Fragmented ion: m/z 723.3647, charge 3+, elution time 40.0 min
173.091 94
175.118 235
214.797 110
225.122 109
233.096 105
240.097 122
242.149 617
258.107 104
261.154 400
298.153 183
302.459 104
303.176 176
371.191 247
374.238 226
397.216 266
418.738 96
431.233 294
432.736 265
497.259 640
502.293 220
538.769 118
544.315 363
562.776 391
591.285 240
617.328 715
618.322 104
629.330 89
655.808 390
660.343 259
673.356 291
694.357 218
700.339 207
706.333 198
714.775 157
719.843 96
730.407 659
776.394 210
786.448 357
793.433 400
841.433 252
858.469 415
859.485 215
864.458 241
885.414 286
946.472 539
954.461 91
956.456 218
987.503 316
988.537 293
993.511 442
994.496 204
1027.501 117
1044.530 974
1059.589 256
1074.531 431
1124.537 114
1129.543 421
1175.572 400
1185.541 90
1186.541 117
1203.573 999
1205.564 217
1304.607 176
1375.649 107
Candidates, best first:
#1 KKHNDAVAEMGEQIDQLNK | almost certain, 99%
Modified residues: none | Monoisotopic mass: 2167.0692 Da | Precursor error: +1.4 ppm | Explained intensity: 57% | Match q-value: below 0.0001
Ions assigned: y2 261.154; y3 374.238; y4 502.293; y5 617.328; y6 730.407; y7 858.469; y8 987.503; y9 1044.530; y10 1175.572; y11 1304.607; y12 1375.649; y17 2+ 956.456; b6 694.357; b7 793.433; b7 2+ 397.216; b8 864.458; b8 2+ 432.736; b9 993.511; b9 2+ 497.259; b10 1124.537; b10 2+ 562.776; b11 2+ 591.285; b12 2+ 655.808; b13 2+ 719.843; b14 2+ 776.394; b17 2+ 954.461; y7-NH3 841.433; y9-NH3 1027.501; int. EQ-H2O 240.097; int. QI 242.149; int. EQ 258.107; int. EQI 371.191

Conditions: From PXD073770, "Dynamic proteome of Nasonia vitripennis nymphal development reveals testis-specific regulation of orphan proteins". In terms of species, the sample is from Nasonia vitripennis. Protease: trypsin. Mass spectrometer: Q Exactive HF.